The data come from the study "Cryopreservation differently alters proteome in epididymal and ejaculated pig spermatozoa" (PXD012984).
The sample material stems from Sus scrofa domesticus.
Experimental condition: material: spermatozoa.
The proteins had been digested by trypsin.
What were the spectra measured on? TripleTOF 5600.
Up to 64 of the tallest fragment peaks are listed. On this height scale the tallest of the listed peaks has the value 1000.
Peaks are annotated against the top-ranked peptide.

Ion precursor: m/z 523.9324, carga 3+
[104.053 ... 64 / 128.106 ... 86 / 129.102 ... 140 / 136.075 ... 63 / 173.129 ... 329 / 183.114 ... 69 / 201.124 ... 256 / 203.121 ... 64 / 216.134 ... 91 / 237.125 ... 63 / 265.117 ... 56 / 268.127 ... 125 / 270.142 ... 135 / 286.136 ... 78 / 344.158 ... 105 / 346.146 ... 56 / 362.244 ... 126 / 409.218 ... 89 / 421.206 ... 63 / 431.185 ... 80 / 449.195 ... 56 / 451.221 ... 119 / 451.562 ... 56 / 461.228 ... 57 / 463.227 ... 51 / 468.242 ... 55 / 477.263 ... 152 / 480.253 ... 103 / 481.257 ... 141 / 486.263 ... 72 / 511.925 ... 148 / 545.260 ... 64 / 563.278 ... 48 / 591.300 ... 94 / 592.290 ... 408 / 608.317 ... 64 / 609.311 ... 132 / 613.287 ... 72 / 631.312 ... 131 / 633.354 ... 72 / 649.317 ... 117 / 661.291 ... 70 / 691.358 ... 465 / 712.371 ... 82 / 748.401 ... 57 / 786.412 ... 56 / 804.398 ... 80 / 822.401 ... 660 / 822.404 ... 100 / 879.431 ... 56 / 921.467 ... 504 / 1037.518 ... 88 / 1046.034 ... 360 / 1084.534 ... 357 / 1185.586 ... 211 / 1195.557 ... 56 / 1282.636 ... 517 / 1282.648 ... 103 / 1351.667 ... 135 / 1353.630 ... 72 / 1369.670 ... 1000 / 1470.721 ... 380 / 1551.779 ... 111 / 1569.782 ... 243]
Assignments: 362.244 -> y3 +SKK, 477.263 -> y4 +D, 592.290 -> y5 +D, 691.358 -> y6 +V, 822.401 -> y7 +M, 921.467 -> y8 +V, 1084.534 -> y9 +Y, 1185.586 -> y10 +T, 1282.636 -> y11 +P, 1369.670 -> y12 +S, 1470.721 -> y13 +T, 201.124 -> b2 +VT, 486.263 -> b5 +SPT, 649.317 -> b6 +Y, 748.401 -> b7 +V, 879.431 -> b8 +M, 129.102 -> y1-H2O, 804.398 -> y7-H2O, 1351.667 -> y12-H2O, 183.114 -> b2-H2O, 270.142 -> b3-H2O, 468.242 -> b5-H2O, 631.312 -> b6-H2O, 173.129 -> a2, 1569.782 -> p, 216.134 -> int(SK), 237.125 -> int(TY-CO), 265.117 -> int(TY), 346.146 -> int(MVD), 104.053 -> imm M, 136.075 -> imm Y
Peptide: VTSPTYVMVDDSKK (0.99)
Modifications: none; Chemical formula: C68H112N16O24S; Theoretical neutral mass: 1568.7756 Da; Error: -0.2 ppm; Explained intensity: 70%; Bonds covered: 11 of 13